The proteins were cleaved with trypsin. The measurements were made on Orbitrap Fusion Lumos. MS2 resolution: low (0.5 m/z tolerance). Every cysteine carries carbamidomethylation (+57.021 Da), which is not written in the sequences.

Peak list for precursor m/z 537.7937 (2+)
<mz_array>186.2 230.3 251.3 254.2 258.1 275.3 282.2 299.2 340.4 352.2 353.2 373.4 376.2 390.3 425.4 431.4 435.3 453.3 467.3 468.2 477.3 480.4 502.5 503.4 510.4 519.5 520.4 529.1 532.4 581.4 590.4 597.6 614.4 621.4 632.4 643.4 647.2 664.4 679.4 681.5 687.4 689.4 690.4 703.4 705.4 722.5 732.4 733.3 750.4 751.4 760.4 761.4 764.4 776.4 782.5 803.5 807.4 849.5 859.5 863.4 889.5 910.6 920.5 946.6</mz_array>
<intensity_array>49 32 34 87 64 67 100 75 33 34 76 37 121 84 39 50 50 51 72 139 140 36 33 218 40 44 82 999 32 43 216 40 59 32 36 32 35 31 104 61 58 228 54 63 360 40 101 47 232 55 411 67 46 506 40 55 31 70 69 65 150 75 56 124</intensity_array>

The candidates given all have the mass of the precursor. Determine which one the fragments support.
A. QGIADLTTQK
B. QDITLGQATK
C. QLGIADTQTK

QGIADLTTQK, choice A.

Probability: 99%
Peaks accounted for:
* 186.2 = b2
* 258.1 = y2-NH3
* 275.3 = y2
* 282.2 = b3-NH3
* 299.2 = b3
* 352.2 = b4-H2O
* 376.2 = y3
* 467.3 = b5-H2O
* 468.2 = b5-NH3
* 477.3 = y4
* 529.1 = precursor-H2O 2+
* 581.4 = b6-NH3
* 590.4 = y5
* 681.5 = b7-H2O
* 687.4 = y6-H2O
* 705.4 = y6
* 776.4 = y7
* 782.5 = b8-H2O
* 889.5 = y8
* 910.6 = b9-H2O
* 946.6 = y9